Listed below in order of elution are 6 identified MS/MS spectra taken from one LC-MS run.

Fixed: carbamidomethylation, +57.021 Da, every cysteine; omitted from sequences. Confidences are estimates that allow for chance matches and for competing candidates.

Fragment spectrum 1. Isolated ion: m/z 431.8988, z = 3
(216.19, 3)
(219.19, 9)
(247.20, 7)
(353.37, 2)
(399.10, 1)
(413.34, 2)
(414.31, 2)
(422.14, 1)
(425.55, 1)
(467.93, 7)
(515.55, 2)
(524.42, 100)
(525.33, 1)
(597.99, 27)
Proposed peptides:
#1 VFLNDTAGSNKK: 0.90
Modified residues: none; Source protein: Outer surface protein B (ospB, P17739)
Fragment annotation:
219.19: a2
247.20: b2
353.37: y7^2+
467.93: y9^2+
524.42: y10^2+
597.99: y11^2+

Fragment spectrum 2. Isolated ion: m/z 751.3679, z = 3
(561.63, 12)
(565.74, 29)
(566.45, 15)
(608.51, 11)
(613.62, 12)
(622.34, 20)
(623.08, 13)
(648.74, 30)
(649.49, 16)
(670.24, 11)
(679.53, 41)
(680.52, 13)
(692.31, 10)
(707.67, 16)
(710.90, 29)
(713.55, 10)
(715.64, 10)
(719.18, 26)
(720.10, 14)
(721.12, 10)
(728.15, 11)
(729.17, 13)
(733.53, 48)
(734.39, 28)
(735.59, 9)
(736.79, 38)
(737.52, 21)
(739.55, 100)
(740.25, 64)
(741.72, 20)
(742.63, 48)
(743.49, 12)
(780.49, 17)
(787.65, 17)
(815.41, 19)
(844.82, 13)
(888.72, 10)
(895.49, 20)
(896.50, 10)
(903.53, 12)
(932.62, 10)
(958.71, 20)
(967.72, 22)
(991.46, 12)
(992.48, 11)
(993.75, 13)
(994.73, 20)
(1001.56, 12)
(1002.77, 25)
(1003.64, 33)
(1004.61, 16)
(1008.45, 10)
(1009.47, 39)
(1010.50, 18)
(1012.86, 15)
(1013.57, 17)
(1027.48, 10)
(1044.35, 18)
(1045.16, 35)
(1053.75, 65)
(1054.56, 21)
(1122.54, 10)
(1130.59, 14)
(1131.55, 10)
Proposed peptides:
#1 NISKSGEVSVELNDTDSSAATK: 0.99
Modified residues: none; Source protein: Outer surface protein A (ospA, P0CL66)
Fragment annotation:
565.74: b11^2+
622.34: b12^2+
679.53: b13^2+ or y7
736.79: b14^2+
780.49: y8
787.65: b15^2+
815.41: b8
888.72: b17^2+
895.49: y9
896.50: y9 M+1
967.72: b19^2+
1001.56: b10
1009.47: y10
1010.50: y10 M+1
1053.75: b21^2+
1122.54: y11
1130.59: b11
1131.55: b11 M+1

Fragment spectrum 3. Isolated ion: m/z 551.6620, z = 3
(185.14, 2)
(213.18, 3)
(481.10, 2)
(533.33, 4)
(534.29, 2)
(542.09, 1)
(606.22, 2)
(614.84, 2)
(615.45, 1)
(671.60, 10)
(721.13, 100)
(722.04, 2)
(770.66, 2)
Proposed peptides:
#1 LVVIQPWDKSILNK: 0.90
Modified residues: none; Source protein: Ribosome-recycling factor (frr, O51147)
Fragment annotation:
185.14: a2
213.18: b2
481.10: y12^3+
614.84: y10^2+
671.60: y11^2+
721.13: y12^2+
770.66: y13^2+

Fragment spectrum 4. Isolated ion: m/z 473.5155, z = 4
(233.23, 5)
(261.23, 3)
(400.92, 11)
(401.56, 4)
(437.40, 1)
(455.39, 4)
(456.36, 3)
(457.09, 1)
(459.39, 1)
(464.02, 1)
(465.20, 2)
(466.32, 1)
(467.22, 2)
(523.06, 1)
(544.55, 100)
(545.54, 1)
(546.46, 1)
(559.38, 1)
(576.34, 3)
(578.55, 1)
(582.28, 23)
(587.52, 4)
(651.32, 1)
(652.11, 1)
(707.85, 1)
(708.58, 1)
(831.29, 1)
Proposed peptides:
#1 FLSELKEDEIKDLLAK: 0.99
Modified residues: none; Source protein: Putative outer membrane protein BBA03 (BB_A03, Q44849)
Fragment annotation:
233.23: a2
261.23: b2
400.92: y7^2+
544.55: y14^3+
582.28: y15^3+ or b15^3+
587.52: y10^2+

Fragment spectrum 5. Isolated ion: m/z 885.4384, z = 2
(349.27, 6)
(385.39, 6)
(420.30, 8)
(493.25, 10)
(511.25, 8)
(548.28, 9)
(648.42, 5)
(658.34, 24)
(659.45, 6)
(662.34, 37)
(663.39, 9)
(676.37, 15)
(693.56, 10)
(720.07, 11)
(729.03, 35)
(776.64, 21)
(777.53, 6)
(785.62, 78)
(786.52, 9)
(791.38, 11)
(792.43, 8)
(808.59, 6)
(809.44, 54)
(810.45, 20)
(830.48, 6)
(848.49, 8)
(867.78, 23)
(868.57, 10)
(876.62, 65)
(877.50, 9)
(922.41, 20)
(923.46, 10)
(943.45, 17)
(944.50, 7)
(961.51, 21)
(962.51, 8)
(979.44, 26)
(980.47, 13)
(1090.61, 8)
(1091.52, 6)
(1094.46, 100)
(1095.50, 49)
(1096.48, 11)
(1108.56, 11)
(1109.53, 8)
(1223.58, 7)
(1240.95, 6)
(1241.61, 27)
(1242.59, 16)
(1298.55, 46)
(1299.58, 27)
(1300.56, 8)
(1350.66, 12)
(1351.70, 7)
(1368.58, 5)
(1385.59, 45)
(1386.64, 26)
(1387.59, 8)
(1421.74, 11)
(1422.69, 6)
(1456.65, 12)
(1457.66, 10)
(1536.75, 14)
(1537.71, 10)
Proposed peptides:
#1 SILASGFDGIFNQADSK: 0.99
Modified residues: none; Source protein: Putative outer membrane protein BBA03 (BB_A03, Q44849)
Fragment annotation:
349.27: y3
385.39: b4
420.30: y4
511.25: b6-H2O
548.28: y5
648.42: a7
658.34: b7-H2O
659.45: b7-H2O M+1
662.34: y6
663.39: y6 M+1
676.37: b7
693.56: y13^2+
729.03: y14^2+
785.62: y15^2+
791.38: b8
809.44: y7
810.45: y7 M+1
830.48: b9-H2O
848.49: b9
876.62: p-H2O^2+
922.41: y8
923.46: y8 M+1
943.45: b10-H2O
961.51: b10
962.51: b10 M+1
979.44: y9
980.47: y9 M+1
1090.61: b11-H2O
1091.52: b11-H2O M+1
1094.46: y10
1095.50: y10 M+1
1108.56: b11
1109.53: b11 M+1
1223.58: y11-H2O
1241.61: y11
1242.59: y11 M+1
1298.55: y12
1299.58: y12 M+1
1350.66: b13
1351.70: b13 M+1
1368.58: y13-NH3
1385.59: y13
1386.64: y13 M+1
1421.74: b14
1422.69: b14 M+1
1456.65: y14
1457.66: y14 M+1
1536.75: b15
1537.71: b15 M+1

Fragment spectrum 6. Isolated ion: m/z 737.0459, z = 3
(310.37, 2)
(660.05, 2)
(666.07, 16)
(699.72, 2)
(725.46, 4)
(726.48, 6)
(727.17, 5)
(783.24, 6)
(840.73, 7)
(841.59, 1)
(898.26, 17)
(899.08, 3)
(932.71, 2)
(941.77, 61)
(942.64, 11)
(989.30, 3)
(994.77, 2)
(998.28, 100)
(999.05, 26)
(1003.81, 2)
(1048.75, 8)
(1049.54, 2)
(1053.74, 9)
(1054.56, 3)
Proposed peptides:
#1 LTISDDLGQTTLEVFKEDGK: 0.90
Modified residues: none; Source protein: Outer surface protein A (ospA, P0CL66)
Fragment annotation:
666.07: y18^3+
726.48: y13^2+
783.24: y14^2+
840.73: y15^2+
898.26: y16^2+
941.77: y17^2+
998.28: y18^2+
1003.81: b18^2+
1048.75: y19^2+

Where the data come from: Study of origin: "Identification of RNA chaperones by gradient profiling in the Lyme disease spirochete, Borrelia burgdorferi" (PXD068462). Species: Borreliella burgdorferi. Sample conditions: run type: fraction series; strain: B31-5A4; material: cell lysate; medium: BSK-II medium; extract: glycerol gradient 10-40% fraction; fraction: fraction 1. Protease: trypsin. Fragmentation: CID; instrument: LTQ Orbitrap Velos. Fragment masses are of low resolution, good to about 0.5 m/z.